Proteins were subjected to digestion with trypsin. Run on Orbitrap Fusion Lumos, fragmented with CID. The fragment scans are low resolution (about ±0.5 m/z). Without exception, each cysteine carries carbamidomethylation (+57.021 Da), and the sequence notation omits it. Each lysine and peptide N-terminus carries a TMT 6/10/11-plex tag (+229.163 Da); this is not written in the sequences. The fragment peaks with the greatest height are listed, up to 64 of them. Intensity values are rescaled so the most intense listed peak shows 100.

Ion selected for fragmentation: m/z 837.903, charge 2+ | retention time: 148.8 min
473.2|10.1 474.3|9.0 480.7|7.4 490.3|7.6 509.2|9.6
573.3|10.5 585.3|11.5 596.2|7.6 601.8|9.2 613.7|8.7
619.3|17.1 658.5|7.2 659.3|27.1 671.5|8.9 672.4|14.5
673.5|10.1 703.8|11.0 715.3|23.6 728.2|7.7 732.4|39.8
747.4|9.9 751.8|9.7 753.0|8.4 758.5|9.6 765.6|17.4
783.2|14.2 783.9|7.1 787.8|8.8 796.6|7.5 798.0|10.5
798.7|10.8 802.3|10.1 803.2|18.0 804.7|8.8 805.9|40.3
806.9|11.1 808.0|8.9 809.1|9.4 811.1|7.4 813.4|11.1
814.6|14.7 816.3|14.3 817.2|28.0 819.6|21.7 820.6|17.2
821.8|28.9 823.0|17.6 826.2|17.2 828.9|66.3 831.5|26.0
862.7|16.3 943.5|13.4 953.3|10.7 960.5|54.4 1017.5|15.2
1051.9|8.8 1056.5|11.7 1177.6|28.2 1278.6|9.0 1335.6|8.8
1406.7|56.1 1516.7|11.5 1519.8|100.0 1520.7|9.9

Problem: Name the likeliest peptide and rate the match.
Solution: MEEIVEGCTGALH - very strong, 99%

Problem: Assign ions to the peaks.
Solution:
m/z 490.3: b(2)
m/z 619.3: b(3)
m/z 658.5: y(6)
m/z 715.3: y(7)
m/z 732.4: b(4)
m/z 813.4: b(5)-H2O
m/z 828.9: prec-H2O^2
m/z 831.5: b(5)
m/z 943.5: y(9)
m/z 960.5: b(6)
m/z 1017.5: b(7)
m/z 1056.5: y(10)
m/z 1177.6: b(8)
m/z 1278.6: b(9)
m/z 1335.6: b(10)
m/z 1406.7: b(11)
m/z 1519.8: b(12)
m/z 1520.7: b(12) isotope

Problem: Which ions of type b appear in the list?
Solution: b2, b3, b4, b5, b6, b7, b8, b9, b10, b11 and b12.

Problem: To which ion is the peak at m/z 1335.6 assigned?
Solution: You are looking at b(10) at m/z 1335.6, which corresponds to the first 10 residues (MEEIVEGCTG), charge 1+.

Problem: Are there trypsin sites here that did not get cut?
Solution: It has none.

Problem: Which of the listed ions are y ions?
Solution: y6, y7, y9 and y10.